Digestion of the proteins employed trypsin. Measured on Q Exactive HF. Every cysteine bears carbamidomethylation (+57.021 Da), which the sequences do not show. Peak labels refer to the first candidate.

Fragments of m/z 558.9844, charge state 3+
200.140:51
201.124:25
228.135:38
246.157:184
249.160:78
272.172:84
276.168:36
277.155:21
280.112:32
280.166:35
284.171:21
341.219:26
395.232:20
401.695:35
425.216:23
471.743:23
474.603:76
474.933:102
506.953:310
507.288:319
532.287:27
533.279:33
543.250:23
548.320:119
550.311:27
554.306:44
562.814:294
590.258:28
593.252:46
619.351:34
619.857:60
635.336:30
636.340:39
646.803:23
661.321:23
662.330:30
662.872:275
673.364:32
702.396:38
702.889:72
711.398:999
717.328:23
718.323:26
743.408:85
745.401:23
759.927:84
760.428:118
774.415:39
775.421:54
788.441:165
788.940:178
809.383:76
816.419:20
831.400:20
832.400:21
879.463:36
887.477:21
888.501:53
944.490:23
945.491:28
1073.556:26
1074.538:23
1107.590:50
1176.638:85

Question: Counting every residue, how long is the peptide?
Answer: 16 residues in total.

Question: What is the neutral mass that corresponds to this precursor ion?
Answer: Neutral mass: 1673.931 Da; formula: (m/z − 1.00728) × 3.

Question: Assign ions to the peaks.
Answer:
246.16 → y2
743.41 → y7
562.81 → y10 2+
619.35 → y11 2+
662.87 → y12 2+
711.40 → y13 2+
474.60 → y13 3+
759.93 → y14 2+
506.95 → y14 3+
788.44 → y15 2+
1107.59 → y10-NH3
554.31 → y10-NH3 2+
702.40 → y13-H2O 2+
702.89 → y13-NH3 2+
201.12 → internal SL
395.23 → internal PPSL
474.93 → y13 3+ 13C
507.29 → y14 3+ 13C
760.43 → y14 2+ 13C
788.94 → y15 2+ 13C

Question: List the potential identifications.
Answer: VGPPSLPQRPISAEAR (0.99)